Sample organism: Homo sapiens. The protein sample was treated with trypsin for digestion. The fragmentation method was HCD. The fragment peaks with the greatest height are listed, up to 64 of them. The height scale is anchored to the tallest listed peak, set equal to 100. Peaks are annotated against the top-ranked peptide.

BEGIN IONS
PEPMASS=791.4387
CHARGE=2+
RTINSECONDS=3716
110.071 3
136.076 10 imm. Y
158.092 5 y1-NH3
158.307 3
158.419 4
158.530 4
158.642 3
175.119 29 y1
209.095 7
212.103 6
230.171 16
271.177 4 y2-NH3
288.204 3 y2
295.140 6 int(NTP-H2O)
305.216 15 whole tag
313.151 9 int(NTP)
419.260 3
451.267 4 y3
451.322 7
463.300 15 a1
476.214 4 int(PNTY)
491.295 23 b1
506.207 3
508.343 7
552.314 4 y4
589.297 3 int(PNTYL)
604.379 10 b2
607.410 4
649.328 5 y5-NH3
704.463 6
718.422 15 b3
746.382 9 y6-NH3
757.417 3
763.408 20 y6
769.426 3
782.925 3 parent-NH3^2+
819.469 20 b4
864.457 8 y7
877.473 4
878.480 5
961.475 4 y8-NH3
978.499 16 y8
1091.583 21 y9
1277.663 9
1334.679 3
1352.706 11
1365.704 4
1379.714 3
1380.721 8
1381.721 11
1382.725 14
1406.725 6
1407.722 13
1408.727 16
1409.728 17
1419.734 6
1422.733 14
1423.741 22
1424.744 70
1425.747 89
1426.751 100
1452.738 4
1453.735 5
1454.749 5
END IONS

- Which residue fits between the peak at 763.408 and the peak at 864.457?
  Subtraction gives 101.049, which matches the residue mass of threonine (T) (101.048).

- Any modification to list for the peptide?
  Yes, list a TMTpro tag on the N-terminus.

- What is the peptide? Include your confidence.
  {"[+304.2071]-WLNTPNTYLR": "99%"}

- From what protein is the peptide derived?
  Beta-adducin (ADD2, P35612), residues 433 to 442.